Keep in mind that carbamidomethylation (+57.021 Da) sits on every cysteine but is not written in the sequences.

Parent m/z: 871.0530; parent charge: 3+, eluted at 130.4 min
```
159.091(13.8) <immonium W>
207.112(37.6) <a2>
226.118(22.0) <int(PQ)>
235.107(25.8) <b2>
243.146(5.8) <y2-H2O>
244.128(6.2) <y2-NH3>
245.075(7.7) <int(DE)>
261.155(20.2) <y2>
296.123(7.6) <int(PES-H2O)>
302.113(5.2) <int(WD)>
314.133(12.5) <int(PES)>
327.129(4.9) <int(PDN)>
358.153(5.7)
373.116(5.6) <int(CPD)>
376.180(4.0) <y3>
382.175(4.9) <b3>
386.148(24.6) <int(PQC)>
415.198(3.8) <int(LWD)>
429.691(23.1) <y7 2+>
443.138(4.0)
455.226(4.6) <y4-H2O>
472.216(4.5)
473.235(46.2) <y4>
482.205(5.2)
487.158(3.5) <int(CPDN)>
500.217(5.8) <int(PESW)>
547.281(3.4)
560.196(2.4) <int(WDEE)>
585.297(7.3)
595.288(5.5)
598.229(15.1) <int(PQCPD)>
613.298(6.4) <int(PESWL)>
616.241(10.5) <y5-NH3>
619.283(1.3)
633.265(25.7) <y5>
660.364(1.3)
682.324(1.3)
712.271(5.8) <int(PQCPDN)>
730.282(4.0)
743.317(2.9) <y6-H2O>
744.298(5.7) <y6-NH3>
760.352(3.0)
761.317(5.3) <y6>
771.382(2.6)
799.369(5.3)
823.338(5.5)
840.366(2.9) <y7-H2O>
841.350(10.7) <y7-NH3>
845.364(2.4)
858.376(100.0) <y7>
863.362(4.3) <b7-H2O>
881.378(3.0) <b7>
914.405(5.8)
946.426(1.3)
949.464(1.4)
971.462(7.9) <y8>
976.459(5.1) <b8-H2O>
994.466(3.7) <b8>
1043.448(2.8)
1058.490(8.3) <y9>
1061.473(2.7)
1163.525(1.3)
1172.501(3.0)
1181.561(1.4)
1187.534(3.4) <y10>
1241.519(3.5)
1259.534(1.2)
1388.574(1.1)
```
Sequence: SFFPESWLWDEESLPQCPDNK [very high]
Error: -0.1 ppm | Intensity explained: 86% | Backbone bonds with an ion: 13 of 20 | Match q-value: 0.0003 | Species: Salmo salar | Stretches of unproven order: S1-F2, P4-W7, W9-E11, N20-K21

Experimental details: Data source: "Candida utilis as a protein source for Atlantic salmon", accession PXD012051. The sample originates from Salmo salar. Recorded for this sample: material: blood plasma. Peptides were generated by digestion with trypsin. Instrument | Q Exactive.